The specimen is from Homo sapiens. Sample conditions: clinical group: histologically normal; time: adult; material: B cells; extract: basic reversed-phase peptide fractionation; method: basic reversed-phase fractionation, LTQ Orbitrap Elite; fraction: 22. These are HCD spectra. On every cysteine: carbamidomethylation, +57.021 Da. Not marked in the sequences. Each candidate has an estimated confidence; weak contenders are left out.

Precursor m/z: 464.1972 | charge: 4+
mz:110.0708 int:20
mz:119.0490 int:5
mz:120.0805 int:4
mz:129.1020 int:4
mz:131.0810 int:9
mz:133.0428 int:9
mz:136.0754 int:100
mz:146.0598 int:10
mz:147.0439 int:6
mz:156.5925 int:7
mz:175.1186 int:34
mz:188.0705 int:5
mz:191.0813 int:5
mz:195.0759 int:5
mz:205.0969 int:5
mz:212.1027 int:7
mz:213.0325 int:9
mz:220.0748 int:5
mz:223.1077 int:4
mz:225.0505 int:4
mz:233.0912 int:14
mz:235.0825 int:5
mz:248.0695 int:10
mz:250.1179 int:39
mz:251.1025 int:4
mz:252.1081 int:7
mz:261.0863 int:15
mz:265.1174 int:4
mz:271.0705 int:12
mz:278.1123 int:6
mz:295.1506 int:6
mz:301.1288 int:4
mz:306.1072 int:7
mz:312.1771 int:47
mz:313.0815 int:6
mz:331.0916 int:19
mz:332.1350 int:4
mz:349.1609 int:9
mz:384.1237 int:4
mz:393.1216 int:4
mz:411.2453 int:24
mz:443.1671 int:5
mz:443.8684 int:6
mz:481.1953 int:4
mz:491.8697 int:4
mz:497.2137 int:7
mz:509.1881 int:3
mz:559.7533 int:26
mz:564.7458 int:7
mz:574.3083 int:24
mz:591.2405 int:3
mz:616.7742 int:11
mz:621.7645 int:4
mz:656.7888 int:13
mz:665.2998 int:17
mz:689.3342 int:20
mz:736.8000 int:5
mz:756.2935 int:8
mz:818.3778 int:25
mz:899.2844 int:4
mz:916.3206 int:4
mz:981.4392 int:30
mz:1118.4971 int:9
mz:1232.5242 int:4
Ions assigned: y1 (175.1186); y2 (312.1771); y2++ (156.5925); y3 (411.2453); y4 (574.3083); y5 (689.3342); y6 (818.3778); y7 (981.4392); y8 (1118.4971); y8++ (559.7533); y9++ (616.7742); y10++ (665.2998); y10+++ (443.8684); y11+++ (497.2137); b2 (278.1123); y2-NH3 (295.1506); y10-NH3++ (656.7888); y11-NH3++ (736.8000); b2-NH3 (261.0863); a2 (250.1179); int PN (212.1027); int SC-CO (220.0748); int YS-CO (223.1077); int YS-H2O (233.0912); int SC (248.0695); int YS (251.1025); int NH (252.1081); int HY (301.1288); int PNH (349.1609); int CPNH (509.1881); int PNHYED (756.2935); immonium H (110.0708); immonium C(cam) (133.0428); immonium Y (136.0754)
Peptide candidates:
1. NYSCPNHYEDYVHR - high
Molecular formula: C80H108N24O26S | Explained intensity: 77% | Bond coverage: 12 of 13 | Source protein: Probable ATP-dependent RNA helicase DDX46 (DDX46, Q7L014) | Residues the ladder does not order: N1-Y2